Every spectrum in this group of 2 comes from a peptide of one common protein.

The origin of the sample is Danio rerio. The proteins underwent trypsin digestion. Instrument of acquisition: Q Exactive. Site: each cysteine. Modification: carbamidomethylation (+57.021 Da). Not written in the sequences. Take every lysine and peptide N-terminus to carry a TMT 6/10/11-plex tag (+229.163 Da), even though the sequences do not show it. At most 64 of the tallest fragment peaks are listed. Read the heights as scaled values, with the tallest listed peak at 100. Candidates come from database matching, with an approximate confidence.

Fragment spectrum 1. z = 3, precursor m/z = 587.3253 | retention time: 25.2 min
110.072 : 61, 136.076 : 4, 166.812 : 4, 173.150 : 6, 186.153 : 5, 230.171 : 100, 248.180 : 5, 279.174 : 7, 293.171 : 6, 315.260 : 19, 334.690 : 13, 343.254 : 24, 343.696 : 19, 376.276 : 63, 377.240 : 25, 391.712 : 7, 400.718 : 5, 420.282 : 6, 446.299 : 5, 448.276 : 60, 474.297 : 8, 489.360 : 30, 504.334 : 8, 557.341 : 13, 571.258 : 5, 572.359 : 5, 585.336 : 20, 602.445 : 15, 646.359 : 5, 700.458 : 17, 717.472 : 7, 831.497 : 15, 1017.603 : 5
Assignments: {"376.276": "y1", "489.360": "y2", "602.445": "y3", "717.472": "y4", "377.240": "b1", "448.276": "b2", "585.336": "b3", "293.171": "b3++", "343.696": "b4++", "400.718": "b5++", "334.690": "b4-H2O++", "391.712": "b5-H2O++", "571.258": "b8-NH3++", "420.282": "a2", "557.341": "a3", "110.072": "imm H", "230.171": "cleaved tag"}
Peptide matches:
1. FAHTNNEDLLK (99%)

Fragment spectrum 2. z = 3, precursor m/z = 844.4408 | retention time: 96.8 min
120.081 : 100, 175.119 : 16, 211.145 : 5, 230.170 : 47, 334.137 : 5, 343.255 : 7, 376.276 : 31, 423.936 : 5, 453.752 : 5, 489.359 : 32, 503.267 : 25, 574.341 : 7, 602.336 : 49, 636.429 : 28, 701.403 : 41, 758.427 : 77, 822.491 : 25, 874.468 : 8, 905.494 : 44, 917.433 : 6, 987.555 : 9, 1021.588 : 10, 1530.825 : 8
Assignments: {"376.276": "y1", "489.359": "y2", "636.429": "y3", "822.491": "y5", "1021.588": "y7", "503.267": "b3", "602.336": "b4", "701.403": "b5", "758.427": "b6", "905.494": "b7", "574.341": "a4", "334.137": "internal FAD", "120.081": "imm F", "230.170": "cleaved tag"}
Peptide matches:
1. DASVVGFFADGGSAAQGEFLK (99%)

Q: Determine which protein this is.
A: Protein disulfide-isomerase (pdia3, A0A8M1NXI0).

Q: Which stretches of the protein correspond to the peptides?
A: DASVVGFFADGGSAAQGEFLK (143-163), FAHTNNEDLLK (174-184).

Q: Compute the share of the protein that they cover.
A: Coverage by residue: 32 of 494 (6%).